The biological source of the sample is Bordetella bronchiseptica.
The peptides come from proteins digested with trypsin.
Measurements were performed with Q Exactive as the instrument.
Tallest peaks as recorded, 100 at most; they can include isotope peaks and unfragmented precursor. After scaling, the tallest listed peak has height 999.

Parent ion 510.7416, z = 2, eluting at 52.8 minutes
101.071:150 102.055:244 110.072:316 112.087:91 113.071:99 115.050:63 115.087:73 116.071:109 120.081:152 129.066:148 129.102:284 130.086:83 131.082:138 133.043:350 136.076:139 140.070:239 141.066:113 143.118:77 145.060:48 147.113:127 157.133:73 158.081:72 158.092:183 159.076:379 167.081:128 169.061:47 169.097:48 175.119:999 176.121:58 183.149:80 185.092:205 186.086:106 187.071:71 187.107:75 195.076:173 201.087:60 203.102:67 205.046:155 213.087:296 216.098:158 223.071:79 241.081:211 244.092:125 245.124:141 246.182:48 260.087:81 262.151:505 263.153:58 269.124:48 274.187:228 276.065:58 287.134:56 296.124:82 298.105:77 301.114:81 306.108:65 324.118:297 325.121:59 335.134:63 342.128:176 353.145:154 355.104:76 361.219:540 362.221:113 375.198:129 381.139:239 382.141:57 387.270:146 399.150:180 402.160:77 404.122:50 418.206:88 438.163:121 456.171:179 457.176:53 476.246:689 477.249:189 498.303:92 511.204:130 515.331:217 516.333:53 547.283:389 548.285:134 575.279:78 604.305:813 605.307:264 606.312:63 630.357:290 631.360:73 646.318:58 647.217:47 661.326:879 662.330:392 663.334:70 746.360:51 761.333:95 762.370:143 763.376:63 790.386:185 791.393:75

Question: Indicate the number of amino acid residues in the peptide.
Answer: 8 residues.

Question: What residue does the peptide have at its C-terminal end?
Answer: Arginine, symbol R.

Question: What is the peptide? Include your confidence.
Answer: ETC(cam)DQLVR
Reliability: 98%

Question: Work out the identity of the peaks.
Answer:
101.071 imm. Q
102.055 a1
112.087 imm. R-NH3
133.043 imm. C(cam)
158.092 y1-NH3
175.119 y1
176.121 y1 M+1
203.102 a2
213.087 b2-H2O
274.187 y2
387.270 y3
498.303 y4-NH3
515.331 y4
516.333 y4 M+1
630.357 y5
631.360 y5 M+1
790.386 y6
791.393 y6 M+1
Apparently also in the isolation window: QETGGADVSR, charge 2, m/z 510.24; its peaks: y2 262.151, y3 361.219, y4 476.246, y5 547.283, y6 604.305, y7 661.326, y8 762.370